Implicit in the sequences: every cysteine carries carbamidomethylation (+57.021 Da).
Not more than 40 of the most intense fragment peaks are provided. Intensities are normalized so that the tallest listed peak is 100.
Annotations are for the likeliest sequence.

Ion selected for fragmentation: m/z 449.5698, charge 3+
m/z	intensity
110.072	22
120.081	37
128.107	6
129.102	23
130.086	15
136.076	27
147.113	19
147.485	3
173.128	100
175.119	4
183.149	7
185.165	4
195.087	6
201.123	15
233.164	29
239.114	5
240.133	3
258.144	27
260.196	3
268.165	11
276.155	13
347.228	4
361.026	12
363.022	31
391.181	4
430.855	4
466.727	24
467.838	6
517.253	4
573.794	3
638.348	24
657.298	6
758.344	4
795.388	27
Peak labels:
y1	147.113
y2	276.155
y3	391.181
y7	795.388
y8++	466.727
y9++	517.253
y10++	573.794
b2	201.123
y1-H2O	129.102
y1-NH3	130.086
y2-H2O	258.144
a2	173.128
internal HG	195.087
internal TH	239.114
H immonium	110.072
F immonium	120.081
Best match: SILTHGFTVDEK (99%)
Modified residues: none | Formula: C60H95N15O20 | Precursor mass error: -0.2 ppm | Backbone bonds with an ion: 7 of 11 | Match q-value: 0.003 | Source protein: Isoleucine--tRNA ligase (ileS, B9L8Z9) | Neutral mass: 1345.688 Da | Order not fixed by the main ion series: S1-I2, G6-V9

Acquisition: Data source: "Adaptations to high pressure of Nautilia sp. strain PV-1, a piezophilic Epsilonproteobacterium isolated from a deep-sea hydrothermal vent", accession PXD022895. The sample material stems from Nautilia sp. PV-1. Sample details: strain: PV-1; material: cells; genome: NZ_CP026530. The sample was digested using trypsin. Instrument of acquisition: Q Exactive HF.